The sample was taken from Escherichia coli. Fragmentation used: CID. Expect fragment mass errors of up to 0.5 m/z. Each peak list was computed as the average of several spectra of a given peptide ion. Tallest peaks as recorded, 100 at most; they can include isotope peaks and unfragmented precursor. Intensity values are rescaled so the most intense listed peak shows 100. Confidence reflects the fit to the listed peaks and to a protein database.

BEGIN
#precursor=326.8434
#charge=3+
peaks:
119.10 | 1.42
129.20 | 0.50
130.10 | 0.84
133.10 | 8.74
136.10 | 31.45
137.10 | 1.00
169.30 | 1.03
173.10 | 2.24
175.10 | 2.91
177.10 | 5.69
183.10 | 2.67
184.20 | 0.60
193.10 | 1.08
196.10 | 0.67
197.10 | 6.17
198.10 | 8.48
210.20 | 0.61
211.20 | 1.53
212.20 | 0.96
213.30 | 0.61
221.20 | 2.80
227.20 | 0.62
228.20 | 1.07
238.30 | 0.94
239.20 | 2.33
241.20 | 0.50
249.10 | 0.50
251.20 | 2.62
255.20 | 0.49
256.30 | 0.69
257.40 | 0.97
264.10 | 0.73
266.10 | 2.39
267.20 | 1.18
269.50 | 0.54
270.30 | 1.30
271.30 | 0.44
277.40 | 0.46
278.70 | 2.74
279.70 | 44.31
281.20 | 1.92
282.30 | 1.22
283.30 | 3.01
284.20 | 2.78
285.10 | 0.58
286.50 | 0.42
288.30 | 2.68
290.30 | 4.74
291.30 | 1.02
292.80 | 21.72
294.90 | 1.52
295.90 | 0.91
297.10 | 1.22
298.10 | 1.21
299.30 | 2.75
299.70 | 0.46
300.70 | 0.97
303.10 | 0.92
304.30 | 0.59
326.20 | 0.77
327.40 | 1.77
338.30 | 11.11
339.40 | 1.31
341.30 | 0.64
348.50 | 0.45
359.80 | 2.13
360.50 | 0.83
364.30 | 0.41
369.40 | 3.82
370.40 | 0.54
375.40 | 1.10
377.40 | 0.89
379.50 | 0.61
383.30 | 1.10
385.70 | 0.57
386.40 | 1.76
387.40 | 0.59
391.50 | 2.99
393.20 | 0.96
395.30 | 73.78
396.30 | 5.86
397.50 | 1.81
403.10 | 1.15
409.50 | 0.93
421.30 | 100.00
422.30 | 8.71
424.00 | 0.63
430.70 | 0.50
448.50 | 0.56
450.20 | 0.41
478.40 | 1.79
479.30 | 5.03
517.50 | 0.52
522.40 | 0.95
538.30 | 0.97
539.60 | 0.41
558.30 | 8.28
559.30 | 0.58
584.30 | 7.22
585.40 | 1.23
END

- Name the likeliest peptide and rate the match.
  HLGIYGYR 99%

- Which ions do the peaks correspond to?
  [(175.10, "y1"), (338.30, "y2"), (395.30, "y3"), (198.10, "y3++"), (558.30, "y4"), (279.70, "y4++"), (251.20, "b2"), (584.30, "b5"), (292.80, "b5++"), (421.30, "b4 or y7++"), (136.10, "immonium Y"), (396.30, "y3 isotope"), (559.30, "y4 isotope"), (585.40, "b5 isotope")]

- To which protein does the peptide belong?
  3-deoxy-manno-octulosonate cytidylyltransferase (kdsB, P04951), residues 181 to 188.

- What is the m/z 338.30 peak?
  Ion y2 is the peak at m/z 338.30: the last 2 residues (YR), charge 1+.